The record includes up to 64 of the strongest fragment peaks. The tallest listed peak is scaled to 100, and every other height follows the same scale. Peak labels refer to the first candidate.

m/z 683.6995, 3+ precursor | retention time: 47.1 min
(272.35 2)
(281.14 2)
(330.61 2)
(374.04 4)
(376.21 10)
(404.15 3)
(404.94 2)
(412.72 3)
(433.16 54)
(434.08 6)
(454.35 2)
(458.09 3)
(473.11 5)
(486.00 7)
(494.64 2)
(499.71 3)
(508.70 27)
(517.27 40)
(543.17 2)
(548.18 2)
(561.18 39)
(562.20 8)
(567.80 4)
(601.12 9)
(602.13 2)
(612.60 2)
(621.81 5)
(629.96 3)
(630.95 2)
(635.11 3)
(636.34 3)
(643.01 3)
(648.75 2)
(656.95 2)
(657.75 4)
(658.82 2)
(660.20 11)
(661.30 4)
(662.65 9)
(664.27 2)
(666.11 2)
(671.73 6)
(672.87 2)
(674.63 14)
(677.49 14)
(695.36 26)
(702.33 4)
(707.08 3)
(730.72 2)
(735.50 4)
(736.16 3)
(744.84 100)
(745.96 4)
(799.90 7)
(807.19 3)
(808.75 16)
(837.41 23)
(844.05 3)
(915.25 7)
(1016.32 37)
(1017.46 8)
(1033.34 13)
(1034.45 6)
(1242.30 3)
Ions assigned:
  376.21 y1
  433.16 y2
  561.18 y3
  660.20 y4
  807.19 y5
  404.15 y5(2+)
  1033.34 y7
  517.27 y7(2+)
  567.80 y8(2+)
  486.00 b2
  915.25 b6
  1016.32 b7
  508.70 b7(2+)
  1242.30 b9
  621.81 b9(2+)
  695.36 b10(2+)
  744.84 b11(2+)
  808.75 b12(2+)
  666.11 b4-H2O
  499.71 b7-H2O(2+)
  674.63 y10-NH3(2+) or y10-H2O(2+)
  837.41 b13(2+) or y13-H2O(2+)
  677.49 precursor-H2O(3+)
  434.08 y2 13C
  562.20 y3 13C
  661.30 y4 13C
  1017.46 b7 13C
  1034.45 y7 13C
Sequence: [+229.1629]-QQPTC[+57.0215]ATPEFVQGK[+229.1629]
Probability: 99%
Chemical formula: C84[13C]8H147N21[15N]2O27S; Monoisotopic mass: 2048.0767 Da; Error: +0.0 ppm; Bonds covered: 8 of 13; Stretches of unproven order: Q1-Q2, P3-A6, P8-E9

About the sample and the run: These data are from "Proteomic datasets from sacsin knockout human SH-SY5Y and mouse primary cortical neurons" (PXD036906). The origin of the sample is Mus musculus. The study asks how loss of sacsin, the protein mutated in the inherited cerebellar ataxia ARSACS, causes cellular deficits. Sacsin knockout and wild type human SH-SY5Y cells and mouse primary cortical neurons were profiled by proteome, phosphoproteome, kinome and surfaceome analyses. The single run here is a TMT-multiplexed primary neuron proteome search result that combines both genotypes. The protein sample was treated with trypsin for digestion. Fragment ions were generated by CID. The fragment scans are low resolution (about ±0.5 m/z).